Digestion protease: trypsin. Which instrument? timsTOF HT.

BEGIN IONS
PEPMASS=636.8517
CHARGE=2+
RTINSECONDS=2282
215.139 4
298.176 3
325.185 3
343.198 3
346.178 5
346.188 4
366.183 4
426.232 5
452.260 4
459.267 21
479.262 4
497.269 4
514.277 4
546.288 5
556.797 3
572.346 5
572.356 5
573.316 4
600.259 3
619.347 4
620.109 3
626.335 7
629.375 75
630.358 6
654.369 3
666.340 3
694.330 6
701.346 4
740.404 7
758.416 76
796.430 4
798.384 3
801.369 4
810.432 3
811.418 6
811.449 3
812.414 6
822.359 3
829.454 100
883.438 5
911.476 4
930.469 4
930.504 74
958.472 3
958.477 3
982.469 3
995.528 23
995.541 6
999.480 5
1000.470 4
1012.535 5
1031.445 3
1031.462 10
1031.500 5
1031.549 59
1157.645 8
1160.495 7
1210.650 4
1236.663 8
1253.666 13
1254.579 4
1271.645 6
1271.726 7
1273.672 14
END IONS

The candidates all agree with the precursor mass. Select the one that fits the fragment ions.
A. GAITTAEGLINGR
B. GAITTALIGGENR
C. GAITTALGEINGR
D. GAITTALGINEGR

A, peptide GAITTAEGLINGR.

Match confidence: secure, 99%
Peak labels: {"215.139": "IT internal", "325.185": "b4-H2O", "343.198": "b4", "346.188": "y3", "426.232": "b5-H2O", "459.267": "y4", "497.269": "b6-H2O", "572.356": "y5", "629.375": "y6", "701.346": "b8", "740.404": "y7-H2O", "758.416": "y7", "796.430": "b9-H2O", "811.449": "y8-H2O", "829.454": "y8", "930.504": "y9", "1031.549": "y10"}